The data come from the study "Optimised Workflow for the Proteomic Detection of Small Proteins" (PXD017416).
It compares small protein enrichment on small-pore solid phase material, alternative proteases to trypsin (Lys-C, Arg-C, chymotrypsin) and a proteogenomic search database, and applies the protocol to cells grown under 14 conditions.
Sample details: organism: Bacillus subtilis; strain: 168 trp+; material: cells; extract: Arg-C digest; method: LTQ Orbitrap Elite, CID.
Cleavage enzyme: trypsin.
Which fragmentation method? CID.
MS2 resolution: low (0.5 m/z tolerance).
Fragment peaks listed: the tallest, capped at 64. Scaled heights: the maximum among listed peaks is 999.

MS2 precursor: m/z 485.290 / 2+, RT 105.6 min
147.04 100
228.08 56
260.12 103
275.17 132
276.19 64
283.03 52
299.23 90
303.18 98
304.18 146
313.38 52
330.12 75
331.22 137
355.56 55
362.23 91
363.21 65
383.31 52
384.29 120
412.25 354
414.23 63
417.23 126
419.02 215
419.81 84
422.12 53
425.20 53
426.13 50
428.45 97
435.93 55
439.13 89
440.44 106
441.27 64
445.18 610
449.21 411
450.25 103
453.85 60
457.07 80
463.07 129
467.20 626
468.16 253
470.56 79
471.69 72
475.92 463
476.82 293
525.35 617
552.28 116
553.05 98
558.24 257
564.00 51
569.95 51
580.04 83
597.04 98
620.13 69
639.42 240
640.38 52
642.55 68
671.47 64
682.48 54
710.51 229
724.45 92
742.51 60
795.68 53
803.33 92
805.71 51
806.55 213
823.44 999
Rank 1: VQAIINALQ (confidence 99%)
Mods: none; Formula: C43H76N12O13; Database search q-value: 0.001; Neutral mass: 968.565 Da; Order not shown by the fragments: V1-Q2
Explained peaks:
m/z 147.04: y1+
m/z 228.08: b2+
m/z 260.12: y2+
m/z 299.23: b3+
m/z 331.22: y3+
m/z 412.25: b4+
m/z 445.18: y4+
m/z 475.92: precursor-H2O++
m/z 525.35: b5+
m/z 558.24: y5+
m/z 639.42: b6+
m/z 640.38: b6+ M+1
m/z 671.47: y6+
m/z 682.48: a7+
m/z 710.51: b7+
m/z 724.45: y7-H2O+
m/z 742.51: y7+
m/z 806.55: b8-NH3+
m/z 823.44: b8+